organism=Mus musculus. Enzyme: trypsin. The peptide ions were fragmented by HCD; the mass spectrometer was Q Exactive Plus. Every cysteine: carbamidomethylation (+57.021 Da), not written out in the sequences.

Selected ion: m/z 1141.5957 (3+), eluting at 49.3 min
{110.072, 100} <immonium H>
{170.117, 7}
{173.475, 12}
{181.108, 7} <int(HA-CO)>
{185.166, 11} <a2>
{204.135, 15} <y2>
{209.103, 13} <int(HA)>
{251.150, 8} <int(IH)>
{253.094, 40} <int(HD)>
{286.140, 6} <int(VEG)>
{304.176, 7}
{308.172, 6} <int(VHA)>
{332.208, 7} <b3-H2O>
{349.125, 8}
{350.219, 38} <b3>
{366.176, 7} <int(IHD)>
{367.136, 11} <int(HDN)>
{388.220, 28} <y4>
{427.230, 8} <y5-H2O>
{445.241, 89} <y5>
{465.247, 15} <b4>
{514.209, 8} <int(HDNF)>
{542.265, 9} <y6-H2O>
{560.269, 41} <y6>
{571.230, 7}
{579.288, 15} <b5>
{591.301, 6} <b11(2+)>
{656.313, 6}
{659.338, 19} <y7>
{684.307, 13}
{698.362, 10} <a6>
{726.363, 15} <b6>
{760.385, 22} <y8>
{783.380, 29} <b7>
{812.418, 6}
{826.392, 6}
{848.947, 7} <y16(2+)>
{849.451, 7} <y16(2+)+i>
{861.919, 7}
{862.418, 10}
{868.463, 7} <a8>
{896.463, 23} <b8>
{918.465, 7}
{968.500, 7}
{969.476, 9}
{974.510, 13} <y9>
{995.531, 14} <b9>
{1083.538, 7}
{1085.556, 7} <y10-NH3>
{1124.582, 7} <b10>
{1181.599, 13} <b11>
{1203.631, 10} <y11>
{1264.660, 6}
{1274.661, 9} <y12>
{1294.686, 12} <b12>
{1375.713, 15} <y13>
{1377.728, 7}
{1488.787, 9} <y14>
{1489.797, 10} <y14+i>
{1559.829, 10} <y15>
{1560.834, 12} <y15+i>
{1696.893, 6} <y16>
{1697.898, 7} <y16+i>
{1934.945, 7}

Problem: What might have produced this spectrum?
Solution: VIHDNFGIVEGLMTTVHAITATQK[+86.0368]TVDGPSGK
Estimated probability: 0.90

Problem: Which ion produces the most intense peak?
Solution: m/z 110.072 is labelled immonium H, which refers to the immonium ion of histidine.

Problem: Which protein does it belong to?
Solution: Glyceraldehyde-3-phosphate dehydrogenase (Gapdh, P16858), residues 161 to 192; number of other genes with the same peptide: 2.

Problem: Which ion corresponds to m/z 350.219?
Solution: m/z 350.219 represents b3, namely the first 3 residues (VIH), charge 1+.

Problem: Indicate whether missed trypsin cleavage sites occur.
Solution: The peptide contains none.